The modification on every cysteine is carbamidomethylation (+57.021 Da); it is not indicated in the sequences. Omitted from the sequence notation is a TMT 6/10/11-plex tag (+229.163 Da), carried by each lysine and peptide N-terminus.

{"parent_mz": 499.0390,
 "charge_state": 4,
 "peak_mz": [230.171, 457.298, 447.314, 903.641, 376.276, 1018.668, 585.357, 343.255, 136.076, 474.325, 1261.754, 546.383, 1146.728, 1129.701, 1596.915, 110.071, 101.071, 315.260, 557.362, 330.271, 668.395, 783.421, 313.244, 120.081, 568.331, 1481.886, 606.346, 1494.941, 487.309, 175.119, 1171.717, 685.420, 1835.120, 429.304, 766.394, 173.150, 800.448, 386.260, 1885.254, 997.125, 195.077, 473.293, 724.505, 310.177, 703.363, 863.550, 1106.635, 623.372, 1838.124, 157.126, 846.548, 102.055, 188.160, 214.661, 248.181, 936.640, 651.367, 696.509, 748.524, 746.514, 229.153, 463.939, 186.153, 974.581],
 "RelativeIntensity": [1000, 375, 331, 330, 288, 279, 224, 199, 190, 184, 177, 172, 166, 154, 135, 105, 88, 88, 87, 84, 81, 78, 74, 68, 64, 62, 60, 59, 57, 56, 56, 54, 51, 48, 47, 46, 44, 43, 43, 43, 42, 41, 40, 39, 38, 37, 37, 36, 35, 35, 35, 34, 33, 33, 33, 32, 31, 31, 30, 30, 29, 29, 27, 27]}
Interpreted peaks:
mz,ion
376.276,y1
447.314,y2
546.383,y3
903.641,y4
1018.668,y5
1146.728,y6
1261.754,y7
343.255,b1
457.298,b2
585.357,b3
1129.701,y6-NH3
568.331,b3-NH3
668.395,b4-CH4SO
783.421,b5-CH4SO
315.260,a1
429.304,a2
557.362,a3
473.293,int. DK
101.071,imm(Q)
230.171,cleaved tag
Best hit: LNQM[Oxidation]DQDKVAK
Certainty: 99%
Alternative assignments: none found
Elemental formula: C77[13C]12H152N19[15N]3O26S
Matched intensity: 65%
Bonds covered: 10 of 10
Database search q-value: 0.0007

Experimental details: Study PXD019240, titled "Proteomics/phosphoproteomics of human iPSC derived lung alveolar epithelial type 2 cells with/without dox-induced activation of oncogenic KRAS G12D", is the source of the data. The analysed material came from Homo sapiens. Conditions of this sample: strain: iPSC line with NKX2-1 GFP and SFTPC tdTomato reporters; material: iPSC-derived alveolar epithelial type 2 cells; genotype: doxycycline-inducible KRAS G12D in AAVS1; extract: whole proteome; tmt mix: doxycycline vs vehicle. The peptides result from digestion with trypsin. The spectra were recorded on Q Exactive HF-X. Fragment m/z values are singly charged equivalents where a charge could be assigned, and as recorded otherwise.